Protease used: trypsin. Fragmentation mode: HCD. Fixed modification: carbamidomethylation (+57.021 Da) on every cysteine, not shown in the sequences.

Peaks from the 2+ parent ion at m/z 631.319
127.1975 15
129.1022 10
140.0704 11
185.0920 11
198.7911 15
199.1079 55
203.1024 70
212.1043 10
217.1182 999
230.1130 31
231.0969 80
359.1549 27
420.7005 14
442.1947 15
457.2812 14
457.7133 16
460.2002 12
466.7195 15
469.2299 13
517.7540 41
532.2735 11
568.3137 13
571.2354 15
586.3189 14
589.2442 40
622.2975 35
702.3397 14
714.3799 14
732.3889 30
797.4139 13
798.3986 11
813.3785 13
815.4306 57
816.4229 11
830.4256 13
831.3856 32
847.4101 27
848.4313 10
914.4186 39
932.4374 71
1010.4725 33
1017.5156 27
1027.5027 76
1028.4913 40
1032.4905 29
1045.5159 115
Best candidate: TETQEKNTLPT (confidence 98%)
Modified residues: none | Chemical formula: C52H88N14O22 | Calculated monoisotopic mass: 1260.6198 Da | Bond coverage: 6 of 10 | Peptide ends: one end was not made by the enzyme
Annotated peaks:
217.1182 → y2
231.0969 → b2
460.2002 → b4
589.2442 → b5
831.3856 → b7
932.4374 → b8
466.7195 → b8²⁺
1045.5159 → b9
199.1079 → y2-H2O
442.1947 → b4-H2O
571.2354 → b5-H2O
813.3785 → b7-H2O
914.4186 → b8-H2O
457.7133 → b8-H2O²⁺
1027.5027 → b9-H2O
1028.4913 → b9-NH3
203.1024 → a2
1017.5156 → a9
212.1043 → int TQ-H2O
230.1130 → int TQ
359.1549 → int ETQ